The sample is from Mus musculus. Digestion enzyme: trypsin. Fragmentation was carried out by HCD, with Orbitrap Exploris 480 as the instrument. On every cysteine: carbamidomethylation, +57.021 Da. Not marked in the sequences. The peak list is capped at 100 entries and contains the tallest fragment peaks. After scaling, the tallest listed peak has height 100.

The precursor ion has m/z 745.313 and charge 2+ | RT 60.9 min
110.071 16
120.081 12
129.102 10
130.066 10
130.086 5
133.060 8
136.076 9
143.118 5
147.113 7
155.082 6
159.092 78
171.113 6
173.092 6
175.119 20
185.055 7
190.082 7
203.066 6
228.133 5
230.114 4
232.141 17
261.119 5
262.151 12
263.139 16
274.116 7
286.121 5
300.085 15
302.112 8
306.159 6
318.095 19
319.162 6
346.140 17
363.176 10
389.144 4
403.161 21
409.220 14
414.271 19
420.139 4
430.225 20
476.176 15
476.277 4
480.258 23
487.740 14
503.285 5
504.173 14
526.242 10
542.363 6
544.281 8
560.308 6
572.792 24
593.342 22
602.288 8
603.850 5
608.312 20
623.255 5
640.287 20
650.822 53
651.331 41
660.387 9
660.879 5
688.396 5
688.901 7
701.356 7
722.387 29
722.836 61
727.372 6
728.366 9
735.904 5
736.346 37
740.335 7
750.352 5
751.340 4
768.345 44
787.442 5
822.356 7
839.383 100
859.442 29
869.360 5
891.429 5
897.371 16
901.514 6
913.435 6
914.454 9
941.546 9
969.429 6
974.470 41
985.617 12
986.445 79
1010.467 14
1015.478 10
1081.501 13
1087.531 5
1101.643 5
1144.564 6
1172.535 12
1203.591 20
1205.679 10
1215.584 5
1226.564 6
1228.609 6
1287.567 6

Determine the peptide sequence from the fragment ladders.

The precursor at m/z 745.313 with charge 2+ has a neutral mass of 1488.611 Da.

Beginning at water plus a proton (19.018), read the y ions from the C-terminus:
y1 175.119: +156.101 = R
y2 232.141: +57.022 = G
y3 363.176: +131.035 = M
y4 526.242: +163.066 = Y
y5 640.287: +114.045 = N
y6 768.345: +128.058 = Q
y7 839.383: +71.038 = A
y8 986.445: +147.062 = F
y9 1172.535: +186.090 = W
y10 1287.567: +115.032 = D
The whole peptide (MH+) lies 202.05 above the last y ion, matching a gap that could be D + S

Reading from the N-terminal end, the b series starts at a proton (1.007):
b2 203.066: +202.059 = a gap that could be A + M, or D + S
b3 318.095: +115.029 = D
b4 504.173: +186.078 = W

Together the steps give {202.059}DWFAQNYMGR, with each open stretch written as its mass.

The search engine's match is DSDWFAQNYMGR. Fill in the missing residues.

- DS: calculated 202.059, observed 202.059
The peptide's calculated mass is 1488.609 Da.

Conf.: 0.99
Identified fragments:
175.119  y1
232.141  y2
363.176  y3
526.242  y4
640.287  y5
768.345  y6
839.383  y7
986.445  y8
1172.535  y9
1287.567  y10
203.066  b2
318.095  b3
504.173  b4
623.255  y5-17
822.356  y7-17
969.429  y8-17
185.055  b2-18
300.085  b3-18
476.176  a4
389.144  int(SDW)
120.081  Imm-F
136.076  Imm-Y
159.092  Imm-W